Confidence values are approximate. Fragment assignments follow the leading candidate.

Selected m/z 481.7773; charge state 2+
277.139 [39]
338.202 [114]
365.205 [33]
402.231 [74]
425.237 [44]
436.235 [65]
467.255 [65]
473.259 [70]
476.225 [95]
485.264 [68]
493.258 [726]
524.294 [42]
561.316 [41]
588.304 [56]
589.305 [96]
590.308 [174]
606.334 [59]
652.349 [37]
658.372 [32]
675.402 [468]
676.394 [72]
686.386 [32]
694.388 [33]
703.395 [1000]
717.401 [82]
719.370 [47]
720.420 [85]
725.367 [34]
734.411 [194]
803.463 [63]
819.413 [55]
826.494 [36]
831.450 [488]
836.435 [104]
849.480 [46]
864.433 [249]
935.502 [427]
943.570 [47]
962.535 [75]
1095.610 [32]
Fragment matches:
703.395	b7
493.258	b5
831.450	b8
675.402	a7
590.308	b6
476.225	b5-NH3
962.535	precursor
676.394	a7 iso1
473.259	precursor-NH3²⁺
436.235	b4
803.463	a8
277.139	b2-NH3
652.349	y7-NH3
365.205	b3
Best candidate: HRAAGPLQL
Match confidence: 99%
Molecular formula: C42H71N15O11 | Error: -5.9 ppm | Intensity explained: 61% | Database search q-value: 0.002 | Protein's organism: Homo sapiens | Stretches of unproven order: H1-A3

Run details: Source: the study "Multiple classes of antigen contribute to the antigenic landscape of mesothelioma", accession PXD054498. Biological source: Homo sapiens. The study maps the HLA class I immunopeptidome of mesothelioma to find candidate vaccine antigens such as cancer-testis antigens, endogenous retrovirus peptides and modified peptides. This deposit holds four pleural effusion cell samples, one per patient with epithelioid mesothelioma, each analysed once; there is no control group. The sample: material: pleural effusion cells; clinical group: epithelioid malignant pleural mesothelioma; extract: HLA class I peptides (W6/32 immunoprecipitation). Digestion: none; peptides measured without protease treatment. The peptides were measured on Bruker Daltonics timsTOF series.